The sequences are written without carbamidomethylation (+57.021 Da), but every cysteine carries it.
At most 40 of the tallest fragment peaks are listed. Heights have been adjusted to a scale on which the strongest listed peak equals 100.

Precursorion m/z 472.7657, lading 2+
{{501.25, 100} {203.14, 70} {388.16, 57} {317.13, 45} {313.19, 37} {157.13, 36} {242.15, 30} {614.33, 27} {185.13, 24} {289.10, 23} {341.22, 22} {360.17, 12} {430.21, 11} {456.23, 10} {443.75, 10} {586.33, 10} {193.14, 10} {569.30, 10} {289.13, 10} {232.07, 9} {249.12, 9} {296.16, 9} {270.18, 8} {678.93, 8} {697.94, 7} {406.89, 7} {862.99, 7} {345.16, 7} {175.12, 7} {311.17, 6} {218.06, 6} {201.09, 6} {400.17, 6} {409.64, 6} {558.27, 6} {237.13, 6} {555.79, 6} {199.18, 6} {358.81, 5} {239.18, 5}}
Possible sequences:
1. IACGVIQAL, 98%
PTMs: only the fixed ones | Chemical formula: C41H73N11O12S | Calculated monoisotopic mass: 943.5161 Da | Matched intensity: 69% | Bond coverage: 5 of 8 | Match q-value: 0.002 | Protein match: Superoxide dismutase [Cu-Zn] (B9G79_16845, A0A1Z3NCG7) | Protein positions: 181-189 | Neutral mass: 943.517 Da
Peaks accounted for:
| m/z | ion |
|---|---|
| 203.14 | y2 |
| 185.13 | b2 |
| 345.16 | b3 |
| 501.25 | b5 |
| 614.33 | b6 |
| 313.19 | y3-18 |
| 157.13 | a2 |
| 586.33 | a6 |
| 270.18 | internal GVI |
| 289.10 | internal ACG |
| 317.13 | internal CGV |
| 341.22 | internal VIQ |
| 388.16 | internal ACGV |
| 430.21 | internal CGVI |

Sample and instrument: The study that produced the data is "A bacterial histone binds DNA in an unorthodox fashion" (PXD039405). Sample conditions: organism: Bdellovibrio bacteriovorus; material: cells; extract: whole cell extract; method: Q Exactive, HCD, 120 min gradient. Protein cleavage by trypsin. Fragmentation mode: HCD.